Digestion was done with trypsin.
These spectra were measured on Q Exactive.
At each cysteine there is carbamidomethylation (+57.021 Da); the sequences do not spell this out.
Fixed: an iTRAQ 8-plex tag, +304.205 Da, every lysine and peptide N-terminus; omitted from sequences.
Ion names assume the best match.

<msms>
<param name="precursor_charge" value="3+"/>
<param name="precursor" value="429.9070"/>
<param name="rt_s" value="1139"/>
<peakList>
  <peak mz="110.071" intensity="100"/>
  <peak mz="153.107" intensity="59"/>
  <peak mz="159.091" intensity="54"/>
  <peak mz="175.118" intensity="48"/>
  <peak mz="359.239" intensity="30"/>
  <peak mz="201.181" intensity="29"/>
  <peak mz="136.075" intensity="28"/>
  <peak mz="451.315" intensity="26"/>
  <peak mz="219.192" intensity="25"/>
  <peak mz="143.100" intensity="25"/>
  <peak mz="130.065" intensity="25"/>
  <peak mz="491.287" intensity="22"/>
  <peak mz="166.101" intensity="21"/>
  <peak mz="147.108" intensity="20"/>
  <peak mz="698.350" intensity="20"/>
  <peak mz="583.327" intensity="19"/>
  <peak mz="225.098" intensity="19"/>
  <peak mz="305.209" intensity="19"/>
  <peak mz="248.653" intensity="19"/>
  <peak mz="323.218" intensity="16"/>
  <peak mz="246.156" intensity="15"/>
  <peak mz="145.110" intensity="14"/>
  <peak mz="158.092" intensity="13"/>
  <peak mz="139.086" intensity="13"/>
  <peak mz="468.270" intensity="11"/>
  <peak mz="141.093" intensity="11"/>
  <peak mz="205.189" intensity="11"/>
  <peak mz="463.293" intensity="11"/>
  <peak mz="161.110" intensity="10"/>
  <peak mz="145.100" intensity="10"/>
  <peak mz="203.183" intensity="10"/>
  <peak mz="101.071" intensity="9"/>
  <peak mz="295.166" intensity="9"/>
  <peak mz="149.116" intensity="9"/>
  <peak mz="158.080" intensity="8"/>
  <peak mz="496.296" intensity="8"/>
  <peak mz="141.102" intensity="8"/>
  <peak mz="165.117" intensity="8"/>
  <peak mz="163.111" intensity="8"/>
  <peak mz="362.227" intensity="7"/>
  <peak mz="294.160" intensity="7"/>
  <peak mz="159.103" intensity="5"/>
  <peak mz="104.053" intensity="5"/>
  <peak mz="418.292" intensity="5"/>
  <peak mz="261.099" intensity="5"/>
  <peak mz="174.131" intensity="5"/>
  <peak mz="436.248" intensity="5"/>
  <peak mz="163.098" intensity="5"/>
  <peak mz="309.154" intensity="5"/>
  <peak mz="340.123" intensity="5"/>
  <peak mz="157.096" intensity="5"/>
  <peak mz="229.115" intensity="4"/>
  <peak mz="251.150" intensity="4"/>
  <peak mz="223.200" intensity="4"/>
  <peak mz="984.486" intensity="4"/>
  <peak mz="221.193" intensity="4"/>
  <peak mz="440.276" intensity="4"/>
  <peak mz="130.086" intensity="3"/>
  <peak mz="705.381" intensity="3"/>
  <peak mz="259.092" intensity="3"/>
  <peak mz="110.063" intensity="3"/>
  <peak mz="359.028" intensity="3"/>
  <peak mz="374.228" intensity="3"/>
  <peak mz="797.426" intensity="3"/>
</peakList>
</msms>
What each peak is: 110.071 = imm H; 158.092 = y1-NH3; 159.091 = imm W; 175.118 = y1; 246.156 = y2; 248.653 = y4²⁺; 305.209 = cleaved tag; 340.123 = int. N(deam)SH; 359.239 = y3; 463.293 = a1; 491.287 = b1; 496.296 = y4; 583.327 = y5; 698.350 = y6; 705.381 = b3; 797.426 = y7
What it could be: {"WVN(deam)SHLAR": "confident, 99%"}
Molecular formula: C51[13C]7H90N17[15N]O15 | Calculated monoisotopic mass: 1286.7038 Da | Matched intensity: 42% | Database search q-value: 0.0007 | Order not shown by the fragments: none